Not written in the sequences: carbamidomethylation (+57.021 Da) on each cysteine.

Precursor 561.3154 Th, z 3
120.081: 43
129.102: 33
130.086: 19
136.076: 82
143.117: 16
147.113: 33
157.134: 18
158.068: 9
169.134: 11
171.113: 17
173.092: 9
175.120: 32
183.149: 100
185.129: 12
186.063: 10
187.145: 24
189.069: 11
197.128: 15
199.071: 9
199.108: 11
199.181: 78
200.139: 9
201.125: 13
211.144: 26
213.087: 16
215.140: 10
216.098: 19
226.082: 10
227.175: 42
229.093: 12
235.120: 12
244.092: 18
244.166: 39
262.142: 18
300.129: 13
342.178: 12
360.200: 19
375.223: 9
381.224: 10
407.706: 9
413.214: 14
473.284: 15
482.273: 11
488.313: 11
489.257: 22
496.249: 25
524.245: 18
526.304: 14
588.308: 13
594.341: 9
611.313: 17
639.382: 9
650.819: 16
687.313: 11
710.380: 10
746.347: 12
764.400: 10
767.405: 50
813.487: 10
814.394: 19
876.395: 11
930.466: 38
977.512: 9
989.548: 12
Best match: ILLANNLYGVETHPK (0.99)
Chemical formula: C77H124N20O22 | Precursor mass error: +2.7 ppm | Explained intensity: 39% | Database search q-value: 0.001 | Order not fixed by the main ion series: L3-N6
Assigned peaks: y1-H2O+ 129.102 | y1-NH3+ 130.086 | imm(Y) 136.076 | y1+ 147.113 | a2+ 199.181 | b2+ 227.175 | y2+ 244.166 | internal-ANN 300.129 | internal-NNL 342.178 | y3+ 381.224 | internal-LANN 413.214 | y4+ 482.273 | y5+ 611.313 | b6+ 639.382 | y6+ 710.380 | y7+ 767.405 | y8+ 930.466

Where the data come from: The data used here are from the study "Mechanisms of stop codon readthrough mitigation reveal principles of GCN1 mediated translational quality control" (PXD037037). The study's record names Caenorhabditis elegans and Homo sapiens. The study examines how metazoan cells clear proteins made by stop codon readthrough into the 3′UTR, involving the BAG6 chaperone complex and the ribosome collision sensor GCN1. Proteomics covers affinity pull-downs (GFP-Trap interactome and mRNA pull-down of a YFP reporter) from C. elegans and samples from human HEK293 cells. The peptides result from digestion with trypsin. Spectra were acquired by HCD fragmentation; the instrument was Q Exactive HF.